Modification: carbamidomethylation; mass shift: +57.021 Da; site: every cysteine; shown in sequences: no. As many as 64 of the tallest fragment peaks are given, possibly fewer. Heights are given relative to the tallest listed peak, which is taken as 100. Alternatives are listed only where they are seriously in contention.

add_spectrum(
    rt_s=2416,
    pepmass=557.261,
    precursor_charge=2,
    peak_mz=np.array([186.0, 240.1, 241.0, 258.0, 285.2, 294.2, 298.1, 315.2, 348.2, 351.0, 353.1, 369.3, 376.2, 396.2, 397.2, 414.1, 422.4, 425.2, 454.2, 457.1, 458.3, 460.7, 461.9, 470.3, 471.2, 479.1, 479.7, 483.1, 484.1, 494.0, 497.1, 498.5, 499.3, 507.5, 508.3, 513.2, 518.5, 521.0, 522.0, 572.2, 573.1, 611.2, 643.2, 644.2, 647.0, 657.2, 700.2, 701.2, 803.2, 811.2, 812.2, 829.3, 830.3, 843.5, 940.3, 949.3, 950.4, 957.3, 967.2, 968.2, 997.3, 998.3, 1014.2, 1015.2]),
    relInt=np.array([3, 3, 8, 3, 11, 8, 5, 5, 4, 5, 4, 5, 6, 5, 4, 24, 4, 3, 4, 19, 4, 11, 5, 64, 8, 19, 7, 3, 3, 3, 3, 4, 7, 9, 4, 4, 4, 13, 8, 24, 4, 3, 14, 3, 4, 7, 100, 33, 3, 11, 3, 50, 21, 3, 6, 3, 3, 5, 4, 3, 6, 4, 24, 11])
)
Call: VGQEGADYFK
Match probability: 99%
Theoretical neutral mass: 1112.5138 Da
Explained intensity: 72%
Backbone bonds with an ion: 8 of 9
From protein: Poly granule-associated protein (PP_5008, Q88D20)
Organism: Pseudomonas putida
Measured neutral mass: 1112.507 Da
Explained peaks: b3 (285.2); y2 (294.2); b4-H2O (396.2); b4 (414.1); b5-NH3 (454.2); y3 (457.1); y3 isotope (458.3); y8-H2O 2+ (470.3); y8 2+ (479.1); y4 (572.2); y4 isotope (573.1); y5 (643.2); y5 isotope (644.2); b7 (657.2); y6 (700.2); y6 isotope (701.2); b8-NH3 (803.2); y7-H2O (811.2); y7 (829.3); y7 isotope (830.3); y8-NH3 (940.3); b9-H2O (949.3); b9-NH3 (950.4); y8 (957.3); y9 (1014.2); y9 isotope (1015.2)

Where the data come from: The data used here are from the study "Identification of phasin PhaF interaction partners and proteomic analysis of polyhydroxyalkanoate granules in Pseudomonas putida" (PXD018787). organism=Pseudomonas putida KT2440. Sample conditions: strain: KT2440; material: PHA granules; medium: M63 nitrogen-limited minimal medium with 15 mM sodium octanoate; time: 24 hours; extract: glycerol gradient granule isolation. Proteolysis: trypsin. Instrument used: LTQ Orbitrap Velos. Fragmentation used: CID. Low-resolution MS/MS; allow 0.5 m/z on fragment masses.